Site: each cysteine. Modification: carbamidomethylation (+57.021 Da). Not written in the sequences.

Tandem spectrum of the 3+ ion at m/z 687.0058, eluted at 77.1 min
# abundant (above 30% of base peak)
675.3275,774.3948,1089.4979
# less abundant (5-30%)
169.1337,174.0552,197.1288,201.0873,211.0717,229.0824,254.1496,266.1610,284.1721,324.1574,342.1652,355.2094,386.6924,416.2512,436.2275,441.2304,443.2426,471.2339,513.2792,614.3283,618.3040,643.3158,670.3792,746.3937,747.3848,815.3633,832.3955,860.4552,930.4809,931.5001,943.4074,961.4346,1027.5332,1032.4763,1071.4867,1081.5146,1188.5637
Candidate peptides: {"VAYHFGVPVGAEW(diox)TGTAHK": "90%"}
Mods: dioxidation on W13
Chemical formula: C95H135N25O27
Monoisotopic mass: 2057.9959 Da
Order taken from the database: V1-H4, G15-T16, H18-K19
Ions assigned:
  774.3948 b7
  1089.4979 y10
  675.3275 b6
  169.1337 int. VP-CO
  961.4346 y8
  513.2792 y5
  832.3955 y7
  614.3283 y6
  284.1721 y2
  436.2275 b8^2
  197.1288 int. VP
  254.1496 int. GVP
  618.3040 b5
  266.1610 y2-H2O
  471.2339 b4
  815.3633 y7-NH3
  1032.4763 y9
  1071.4867 y10-H2O
  643.3158 y12^2
  1027.5332 b10
  1188.5637 y11
  355.2094 y3
  443.2426 a4
  201.0873 int. AE

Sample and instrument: The sample originates from Bombyx mori. The sample: material: whole animal; time: egg, freshly laid (white); stage: egg. Proteolysis: trypsin. Which instrument and fragmentation? Orbitrap Exploris 480 and HCD.